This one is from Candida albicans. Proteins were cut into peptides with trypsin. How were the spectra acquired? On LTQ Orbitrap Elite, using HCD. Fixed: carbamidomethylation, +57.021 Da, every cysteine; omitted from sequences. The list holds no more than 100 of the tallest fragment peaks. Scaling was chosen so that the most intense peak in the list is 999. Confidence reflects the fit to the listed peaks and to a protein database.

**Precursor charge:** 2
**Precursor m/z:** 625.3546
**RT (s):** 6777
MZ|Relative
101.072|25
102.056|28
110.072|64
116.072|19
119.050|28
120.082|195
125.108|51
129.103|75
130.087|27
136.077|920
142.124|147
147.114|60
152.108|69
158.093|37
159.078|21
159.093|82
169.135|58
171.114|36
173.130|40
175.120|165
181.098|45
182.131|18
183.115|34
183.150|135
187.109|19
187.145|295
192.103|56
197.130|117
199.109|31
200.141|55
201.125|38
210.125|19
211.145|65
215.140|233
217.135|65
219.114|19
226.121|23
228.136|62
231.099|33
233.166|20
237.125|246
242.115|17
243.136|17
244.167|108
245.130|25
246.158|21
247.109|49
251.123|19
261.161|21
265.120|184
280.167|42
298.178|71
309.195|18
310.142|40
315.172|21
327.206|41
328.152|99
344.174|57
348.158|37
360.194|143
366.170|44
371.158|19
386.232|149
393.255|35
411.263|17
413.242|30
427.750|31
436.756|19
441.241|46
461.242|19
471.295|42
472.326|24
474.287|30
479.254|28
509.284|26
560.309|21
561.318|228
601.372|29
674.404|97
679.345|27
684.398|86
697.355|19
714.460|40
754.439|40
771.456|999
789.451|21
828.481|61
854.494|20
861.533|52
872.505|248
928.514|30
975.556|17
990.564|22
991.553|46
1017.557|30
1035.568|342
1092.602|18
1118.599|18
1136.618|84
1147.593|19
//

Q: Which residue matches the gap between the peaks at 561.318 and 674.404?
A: The interval measures 113.086 and matches leucine or isoleucine (L/I), residue mass 113.084.

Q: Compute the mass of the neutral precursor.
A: 1248.695 Da, i.e. (m/z − 1.00728) × 2.

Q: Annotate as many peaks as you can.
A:
175.12: y1
474.29: y3
561.32: y4
674.40: y5
771.46: y6
386.23: y6 2+
872.51: y7
436.76: y7 2+
1035.57: y8
1136.62: y9
215.14: b2
479.25: b4
158.09: y1-NH3
344.17: y2-NH3
854.49: y7-H2O
427.75: y7-H2O 2+
1017.56: y8-H2O
509.28: y8-H2O 2+
1118.60: y9-H2O
197.13: b2-H2O
360.19: b3-H2O
461.24: b4-H2O
187.15: a2
171.11: int TP-CO
173.13: int IS-CO
181.10: int TP-H2O
183.12: int IS-H2O
183.15: int PI-CO
199.11: int TP
201.13: int IS
211.15: int PI
237.13: int TY-CO
247.11: int TY-H2O
265.12: int TY
280.17: int PIS-H2O
298.18: int PIS
348.16: int TYT-H2O
366.17: int TYT
411.26: int PISI
136.08: immonium Y
159.09: immonium W

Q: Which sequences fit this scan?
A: LTYTPISIWR
Certainty: 99%

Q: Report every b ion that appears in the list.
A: b2 and b4.

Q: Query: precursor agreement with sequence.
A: The theoretical m/z is 625.3506, which gives an error of +6.4 ppm.

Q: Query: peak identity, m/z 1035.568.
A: The peak at m/z 1035.568 comes from y8, that is, the last 8 residues (YTPISIWR), charge 1+.